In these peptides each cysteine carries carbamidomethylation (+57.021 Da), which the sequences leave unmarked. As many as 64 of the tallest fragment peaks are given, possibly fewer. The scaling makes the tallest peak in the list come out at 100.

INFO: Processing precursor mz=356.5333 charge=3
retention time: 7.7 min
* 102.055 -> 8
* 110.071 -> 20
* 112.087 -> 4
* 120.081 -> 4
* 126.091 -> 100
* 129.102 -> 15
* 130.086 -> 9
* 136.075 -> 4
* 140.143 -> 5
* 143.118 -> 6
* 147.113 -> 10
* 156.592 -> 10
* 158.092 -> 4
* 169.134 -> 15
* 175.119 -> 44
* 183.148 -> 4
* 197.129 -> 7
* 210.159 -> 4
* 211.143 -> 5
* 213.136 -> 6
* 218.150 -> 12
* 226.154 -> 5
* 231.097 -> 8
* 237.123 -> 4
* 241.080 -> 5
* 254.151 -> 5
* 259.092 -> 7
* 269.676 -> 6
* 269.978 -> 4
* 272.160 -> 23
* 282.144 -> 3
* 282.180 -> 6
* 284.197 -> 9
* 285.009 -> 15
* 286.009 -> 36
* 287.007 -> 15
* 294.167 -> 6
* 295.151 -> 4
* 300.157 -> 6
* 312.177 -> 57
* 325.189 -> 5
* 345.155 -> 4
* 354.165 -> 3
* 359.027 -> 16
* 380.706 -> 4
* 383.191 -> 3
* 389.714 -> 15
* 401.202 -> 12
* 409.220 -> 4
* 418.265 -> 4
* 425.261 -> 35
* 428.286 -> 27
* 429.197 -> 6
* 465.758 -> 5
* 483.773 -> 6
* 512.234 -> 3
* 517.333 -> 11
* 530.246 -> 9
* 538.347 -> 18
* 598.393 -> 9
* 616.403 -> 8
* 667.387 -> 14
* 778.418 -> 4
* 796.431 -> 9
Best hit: TK[Acetyl]EELLHR
Confidence: very high
Other contenders: none in contention
Modifications: acetylation on K2; Calculated monoisotopic mass: 1066.5771 Da; Matched intensity: 63%; Protein: Transcriptional regulator (SCO1699, Q9S253); Species: Streptomyces coelicolor; Measured neutral mass: 1066.578 Da; Residues whose order the peaks leave open: none
Fragment annotation:
* 102.055 -> 8 "immonium E"
* 110.071 -> 20 "immonium H"
* 112.087 -> 4 "immonium R-17"
* 120.081 -> 4 "?"
* 126.091 -> 100 "immonium K(ac)-17"
* 129.102 -> 15 "?"
* 130.086 -> 9 "?"
* 136.075 -> 4 "?"
* 140.143 -> 5 "?"
* 143.118 -> 6 "immonium K(ac)"
* 147.113 -> 10 "?"
* 156.592 -> 10 "y(2)^2+"
* 158.092 -> 4 "y(1)-17"
* 169.134 -> 15 "?"
* 175.119 -> 44 "y(1)"
* 183.148 -> 4 "?"
* 197.129 -> 7 "?"
* 210.159 -> 4 "?"
* 211.143 -> 5 "?"
* 213.136 -> 6 "y(3)^2+"
* 218.150 -> 12 "?"
* 226.154 -> 5 "?"
* 231.097 -> 8 "int EE-28"
* 237.123 -> 4 "?"
* 241.080 -> 5 "int EE-18"
* 254.151 -> 5 "b(2)-18"
* 259.092 -> 7 "int EE"
* 269.676 -> 6 "y(4)^2+"
* 269.978 -> 4 "?"
* 272.160 -> 23 "b(2)"
* 282.144 -> 3 "int K[Acetyl]E-18"
* 282.180 -> 6 "?"
* 284.197 -> 9 "?"
* 285.009 -> 15 "?"
* 286.009 -> 36 "?"
* 287.007 -> 15 "?"
* 294.167 -> 6 "y(2)-18"
* 295.151 -> 4 "y(2)-17"
* 300.157 -> 6 "int K[Acetyl]E"
* 312.177 -> 57 "y(2)"
* 325.189 -> 5 "y(5)-18^2+"
* 345.155 -> 4 "?"
* 354.165 -> 3 "?"
* 359.027 -> 16 "?"
* 380.706 -> 4 "?"
* 383.191 -> 3 "b(3)-18"
* 389.714 -> 15 "y(6)-18^2+"
* 401.202 -> 12 "b(3)"
* 409.220 -> 4 "?"
* 418.265 -> 4 "?"
* 425.261 -> 35 "y(3)"
* 428.286 -> 27 "?"
* 429.197 -> 6 "int K[Acetyl]EE"
* 465.758 -> 5 "?"
* 483.773 -> 6 "y(7)^2+"
* 512.234 -> 3 "b(4)-18"
* 517.333 -> 11 "?"
* 530.246 -> 9 "b(4)"
* 538.347 -> 18 "y(4)"
* 598.393 -> 9 "?"
* 616.403 -> 8 "?"
* 667.387 -> 14 "y(5)"
* 778.418 -> 4 "y(6)-18"
* 796.431 -> 9 "y(6)"

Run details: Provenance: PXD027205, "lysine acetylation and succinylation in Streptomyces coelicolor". Sample organism: Streptomyces coelicolor. The study maps lysine acetylation and succinylation in Streptomyces coelicolor and tests how deleting the sirtuin-type deacylases CobB1 and CobB2 changes them. Wild type was profiled for the acetylome, and wild type, ∆SccobB1 and ∆SccobB2 were quantified in three biological replicates after antibody enrichment of acetylated or succinylated peptides. Recorded for this sample: strain: M145; material: mycelium cells; medium: TSB with 50 mM glucose; time: log phase, 2 days. Digestion was done with trypsin. Spectra were acquired by HCD fragmentation; the instrument was Q Exactive HF-X.